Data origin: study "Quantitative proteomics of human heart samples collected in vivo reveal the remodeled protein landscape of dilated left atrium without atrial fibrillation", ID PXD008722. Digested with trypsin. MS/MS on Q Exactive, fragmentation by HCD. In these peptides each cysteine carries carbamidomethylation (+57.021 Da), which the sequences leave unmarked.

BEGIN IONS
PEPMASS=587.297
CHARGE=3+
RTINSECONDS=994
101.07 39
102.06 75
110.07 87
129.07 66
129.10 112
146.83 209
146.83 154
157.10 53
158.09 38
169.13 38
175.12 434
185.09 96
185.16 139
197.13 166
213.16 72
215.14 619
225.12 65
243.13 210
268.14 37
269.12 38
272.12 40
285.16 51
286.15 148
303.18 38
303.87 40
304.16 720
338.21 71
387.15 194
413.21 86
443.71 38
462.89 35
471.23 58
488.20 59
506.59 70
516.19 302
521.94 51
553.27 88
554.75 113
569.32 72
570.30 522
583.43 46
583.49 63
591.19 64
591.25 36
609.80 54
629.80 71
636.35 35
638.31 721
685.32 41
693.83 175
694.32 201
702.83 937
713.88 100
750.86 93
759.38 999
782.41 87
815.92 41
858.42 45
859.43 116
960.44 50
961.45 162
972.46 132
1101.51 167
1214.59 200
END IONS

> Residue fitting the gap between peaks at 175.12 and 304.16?
The distance between the peaks is 129.04, which fits the residue mass of glutamate (E), 129.04.

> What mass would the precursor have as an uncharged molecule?
The calculation (m/z − 1.00728) × 3 returns 1758.869 Da.

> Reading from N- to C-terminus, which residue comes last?
Arginine (R)

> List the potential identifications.
EIIEGCIRQNKDER [very high, 99%]

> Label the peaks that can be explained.
101.07,imm Q
102.06,a(1)
158.09,y(1)-NH3
175.12,y(1)
215.14,a(2)
225.12,b(2)-H2O
243.13,b(2)
286.15,y(2)-H2O
304.16,y(2)
338.21,b(3)-H2O
506.59,y(12)+++
609.80,y(9)++
629.80,y(10)-NH3++
638.31,y(10)++
693.83,y(11)-H2O++
694.32,y(11)-NH3++
702.83,y(11)++
750.86,y(12)-NH3++
759.38,y(12)++
815.92,y(13)++